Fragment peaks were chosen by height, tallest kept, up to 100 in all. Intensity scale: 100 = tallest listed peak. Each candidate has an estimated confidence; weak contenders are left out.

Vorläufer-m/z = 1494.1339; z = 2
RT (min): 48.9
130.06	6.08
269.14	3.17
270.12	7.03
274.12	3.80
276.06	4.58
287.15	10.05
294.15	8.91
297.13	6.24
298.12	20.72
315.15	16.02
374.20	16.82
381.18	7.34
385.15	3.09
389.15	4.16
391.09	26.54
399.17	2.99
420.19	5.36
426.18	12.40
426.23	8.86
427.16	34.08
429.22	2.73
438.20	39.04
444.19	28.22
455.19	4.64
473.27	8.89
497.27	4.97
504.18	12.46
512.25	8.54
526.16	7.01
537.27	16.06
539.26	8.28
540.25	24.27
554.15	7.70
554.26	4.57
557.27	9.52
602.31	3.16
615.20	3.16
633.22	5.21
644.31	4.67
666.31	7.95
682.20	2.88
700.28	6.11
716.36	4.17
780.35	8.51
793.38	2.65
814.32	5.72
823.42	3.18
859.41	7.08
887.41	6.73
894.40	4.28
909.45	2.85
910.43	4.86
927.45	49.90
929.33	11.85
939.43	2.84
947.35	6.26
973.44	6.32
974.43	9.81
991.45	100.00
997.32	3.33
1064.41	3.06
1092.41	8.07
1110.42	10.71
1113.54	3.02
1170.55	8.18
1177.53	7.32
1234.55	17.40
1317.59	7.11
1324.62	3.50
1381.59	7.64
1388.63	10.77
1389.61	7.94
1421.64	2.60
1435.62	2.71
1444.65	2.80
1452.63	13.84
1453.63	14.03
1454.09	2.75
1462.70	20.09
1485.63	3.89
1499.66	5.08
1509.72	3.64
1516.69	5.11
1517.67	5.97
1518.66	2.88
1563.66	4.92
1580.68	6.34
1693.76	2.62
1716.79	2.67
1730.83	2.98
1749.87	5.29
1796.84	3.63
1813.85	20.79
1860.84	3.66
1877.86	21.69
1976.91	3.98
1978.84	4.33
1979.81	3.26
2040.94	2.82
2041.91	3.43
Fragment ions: 294.15 [y2 +M[Oxidation]K] | 381.18 [y3 +S] | 438.20 [y4 +G] | 537.27 [y5 +V] | 666.31 [y6 +E] | 780.35 [y7 +N] | 894.40 [y8 +N] | 991.45 [y9 +P] | 1177.53 [y10 +W] | 1234.55 [y11 +G] | 1381.59 [y12 +M[Oxidation]] | 1452.63 [y13 +A] | 1580.68 [y14 +Q] | 1693.76 [y15 +L] | 1877.86 [y17 +PS] | 939.43 [y17 2+] | 315.15 [b2 +QW] | 444.19 [b3 +E] | 557.27 [b4 +I] | 947.35 [b7 +C[Carbamidomethyl]DD] | 1110.42 [b8 +Y] | 374.20 [y4-CH4SO] | 420.19 [y4-H2O] | 473.27 [y5-CH4SO] | 602.31 [y6-CH4SO] | 716.36 [y7-CH4SO] | 927.45 [y9-CH4SO] | 973.44 [y9-H2O] | 974.43 [y9-NH3] | 1170.55 [y11-CH4SO] | 1317.59 [y12-CH4SO] | 1388.63 [y13-CH4SO] | 1516.69 [y14-CH4SO] | 1563.66 [y14-NH3] | 1813.85 [y17-CH4SO] | 1860.84 [y17-NH3] | 1976.91 [y18-CH4SO] | 297.13 [b2-H2O] | 298.12 [b2-NH3] | 426.18 [b3-H2O] | 427.16 [b3-NH3] | 539.26 [b4-H2O] | 540.25 [b4-NH3] | 700.28 [b5-NH3] | 814.32 [b6-H2O] | 1092.41 [b8-H2O] | 287.15 [a2] | 1485.63 [parent-NH3 2+] | 274.12 [int. IC[Carbamidomethyl]] | 276.06 [int. C[Carbamidomethyl]D] | 389.15 [int. IC[Carbamidomethyl]D] | 391.09 [int. C[Carbamidomethyl]DD] | 426.23 [int. PSLQ] | 429.22 [int. WEI] | 455.19 [int. PNNE] | 497.27 [int. PSLQA] | 504.18 [int. IC[Carbamidomethyl]DD] | 554.15 [int. C[Carbamidomethyl]DDY] | 554.26 [int. PNNEV] | 644.31 [int. PSLQAM[Oxidation]] | 1453.63 [y13 13C]
Match: QWEIC[Carbamidomethyl]DDYPSLQAM[Oxidation]GWPNNEVGSM[Oxidation]K
Probability correct: 0.99
Modified residues: carbamidomethylation on C5, oxidation on M14 and oxidation on M24
Cleavages seen: 19 of 24
Residues whose order the peaks leave open: Q1-W2, C5-D7, P9-S10, M24-K25

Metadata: The sample originates from Bos taurus. The study characterises proteins that may form the extracellular diffusion barrier in the bovine lens. Three regions of the lens cortex, defined by dye penetration, were isolated by laser capture microdissection. Soluble and insoluble protein fractions from each region were compared by quantitative proteomics. Experimental condition: material: lens cortex (laser capture microdissected). Peptides were produced with trypsin as the protease. The peptide ions were fragmented by HCD; the mass spectrometer was Q Exactive Plus.